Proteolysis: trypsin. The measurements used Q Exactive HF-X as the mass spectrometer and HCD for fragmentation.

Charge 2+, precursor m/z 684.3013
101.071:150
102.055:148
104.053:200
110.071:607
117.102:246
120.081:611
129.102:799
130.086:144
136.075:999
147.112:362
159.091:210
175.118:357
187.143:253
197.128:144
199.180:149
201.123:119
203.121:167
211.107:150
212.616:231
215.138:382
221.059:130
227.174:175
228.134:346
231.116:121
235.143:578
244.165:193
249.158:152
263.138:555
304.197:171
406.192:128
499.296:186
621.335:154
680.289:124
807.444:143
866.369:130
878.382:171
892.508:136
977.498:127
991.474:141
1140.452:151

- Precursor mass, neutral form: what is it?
  The calculation (m/z − 1.00728) × 2 returns 1366.588 Da.

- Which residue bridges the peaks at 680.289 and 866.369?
  Gap of 186.080 observed, consistent with residue mass 186.079 for tryptophan (W).

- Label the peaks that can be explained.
  101.071 → immonium Q
129.102 → y1-H2O
130.086 → y1-NH3
147.112 → y1
159.091 → immonium W
211.107 → b2-NH3
228.134 → b2
406.192 → y4
680.289 → y6
866.369 → y7

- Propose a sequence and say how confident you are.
  VQC[+58.0055]LWC[+58.0055]LSDGK
Confidence in the match: firm, 99%
Alternatives: none

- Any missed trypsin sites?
  No.

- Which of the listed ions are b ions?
  b2.

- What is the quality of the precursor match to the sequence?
  We calculate m/z 684.3021, so the error is -1.2 ppm.

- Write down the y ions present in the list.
  y1, y4, y6 and y7.